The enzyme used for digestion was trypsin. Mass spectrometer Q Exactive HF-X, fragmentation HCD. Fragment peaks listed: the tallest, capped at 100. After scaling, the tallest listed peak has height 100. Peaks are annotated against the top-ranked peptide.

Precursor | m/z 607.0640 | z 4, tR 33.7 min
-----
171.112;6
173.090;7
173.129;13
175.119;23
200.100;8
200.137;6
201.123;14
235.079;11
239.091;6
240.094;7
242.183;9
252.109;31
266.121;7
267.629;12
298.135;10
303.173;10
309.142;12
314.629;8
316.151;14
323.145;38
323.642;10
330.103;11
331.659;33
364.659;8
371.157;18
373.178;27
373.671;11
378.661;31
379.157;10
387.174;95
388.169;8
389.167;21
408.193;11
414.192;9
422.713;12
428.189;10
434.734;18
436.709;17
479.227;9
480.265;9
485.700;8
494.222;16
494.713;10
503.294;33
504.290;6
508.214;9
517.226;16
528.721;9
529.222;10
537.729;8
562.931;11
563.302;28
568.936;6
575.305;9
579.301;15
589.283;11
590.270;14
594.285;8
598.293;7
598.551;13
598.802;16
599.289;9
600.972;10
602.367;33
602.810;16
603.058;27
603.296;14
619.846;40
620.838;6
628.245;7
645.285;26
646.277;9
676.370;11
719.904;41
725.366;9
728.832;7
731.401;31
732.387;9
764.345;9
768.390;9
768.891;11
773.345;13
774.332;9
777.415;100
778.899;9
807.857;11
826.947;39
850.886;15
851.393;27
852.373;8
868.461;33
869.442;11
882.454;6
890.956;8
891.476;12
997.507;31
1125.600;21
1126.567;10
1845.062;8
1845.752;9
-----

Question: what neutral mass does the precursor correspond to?
2424.227 Da; that is (m/z − 1.00728) times 4.

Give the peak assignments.
173.129 (internal SI-CO), 175.119 (y1), 201.123 (internal SI), 235.079 (b2-NH3), 252.109 (b2), 303.173 (y2), 314.629 (b5-NH3 2+), 316.151 (internal DSI), 323.145 (b5 2+), 371.157 (b3-H2O), 378.661 (b6-NH3 2+), 387.174 (b6 2+), 389.167 (b3), 434.734 (y7 2+), 436.709 (b7 2+), 480.265 (y12 3+), 494.222 (b8 2+), 503.294 (y4), 517.226 (b4), 529.222 (b9-NH3 2+), 563.302 (y9 2+), 594.285 (b10 2+), 602.367 (y5), 602.810 (parent-NH3 4+), 603.058 (parent-NH3 4+ iso1), 619.846 (y10 2+), 645.285 (b5), 719.904 (y12 2+), 731.401 (y6), 773.345 (b6), 777.415 (y13 2+), 826.947 (y14 2+), 868.461 (y7), 997.507 (y8), 1125.600 (y9)

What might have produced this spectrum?
#1 NHHQQQVDSIIKEHEVSIQR | near certain